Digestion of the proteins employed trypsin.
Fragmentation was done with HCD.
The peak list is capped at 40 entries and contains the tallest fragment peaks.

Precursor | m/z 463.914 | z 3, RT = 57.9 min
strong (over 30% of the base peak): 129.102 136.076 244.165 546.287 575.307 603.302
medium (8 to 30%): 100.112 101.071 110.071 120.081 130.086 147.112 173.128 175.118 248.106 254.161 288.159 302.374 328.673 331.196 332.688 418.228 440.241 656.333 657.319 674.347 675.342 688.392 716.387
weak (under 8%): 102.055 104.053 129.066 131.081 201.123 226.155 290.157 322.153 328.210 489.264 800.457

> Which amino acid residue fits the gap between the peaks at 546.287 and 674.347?
A gap of 128.060 fits glutamine (Q), residue mass 128.059.

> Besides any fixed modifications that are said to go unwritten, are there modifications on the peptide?
No modification to report.

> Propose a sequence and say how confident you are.
RPWYIQGASSPK
Probability: 0.99
Also possible: none close

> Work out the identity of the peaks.
147.112 y1 | 244.165 y2 | 331.196 y3 | 418.228 y4 | 489.264 y5 | 546.287 y6 | 674.347 y7 | 254.161 b2 | 440.241 b3 | 603.302 b4 | 716.387 b5 | 129.102 y1-H2O | 130.086 y1-NH3 | 226.155 y2-H2O | 656.333 y7-H2O | 657.319 y7-NH3 | 328.673 y7-H2O++ | 575.307 a4 | 688.392 a5 | 129.066 GA internal | 101.071 immonium Q | 136.076 immonium Y | 675.342 y7 iso1